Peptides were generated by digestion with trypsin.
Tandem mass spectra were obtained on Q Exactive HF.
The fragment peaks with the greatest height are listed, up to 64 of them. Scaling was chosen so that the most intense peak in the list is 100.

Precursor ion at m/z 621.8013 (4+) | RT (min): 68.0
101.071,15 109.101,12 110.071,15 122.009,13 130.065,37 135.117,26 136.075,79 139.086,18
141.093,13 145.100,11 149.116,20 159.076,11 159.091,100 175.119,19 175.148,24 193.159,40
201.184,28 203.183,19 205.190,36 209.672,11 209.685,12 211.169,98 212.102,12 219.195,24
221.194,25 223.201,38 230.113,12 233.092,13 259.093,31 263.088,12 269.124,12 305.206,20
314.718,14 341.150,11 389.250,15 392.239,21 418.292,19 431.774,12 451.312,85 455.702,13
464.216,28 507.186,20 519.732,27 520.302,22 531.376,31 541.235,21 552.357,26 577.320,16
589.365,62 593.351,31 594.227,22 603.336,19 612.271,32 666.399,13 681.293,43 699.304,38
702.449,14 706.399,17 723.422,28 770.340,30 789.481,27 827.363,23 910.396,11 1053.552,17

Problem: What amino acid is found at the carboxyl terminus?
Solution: Residue: lysine (K).

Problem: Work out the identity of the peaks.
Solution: y1 +K(itraq8) = 451.312, y2 +T = 552.357, y3 +N = 666.399, y4 +G = 723.422, y7 +SGW = 1053.552, b1 +(itraq8)-S = 392.239, b2 +C(mmts) = 541.235, b3 +A = 612.271, b4 +S = 699.304, b5 +A = 770.340, b6 +G = 827.363, y4-NH3 = 706.399, b4-H2O = 681.293, b7-H2O = 910.396, int. ASA-H2O = 212.102, int. ASA = 230.113, Q immonium = 101.071, W immonium = 159.091, intact tag = 305.206

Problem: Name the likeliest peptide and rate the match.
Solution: {"(itraq8)-SC(mmts)ASAGTQC(mmts)LISGWGNTK(itraq8)": "secure"}

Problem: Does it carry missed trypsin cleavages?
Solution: None were missed.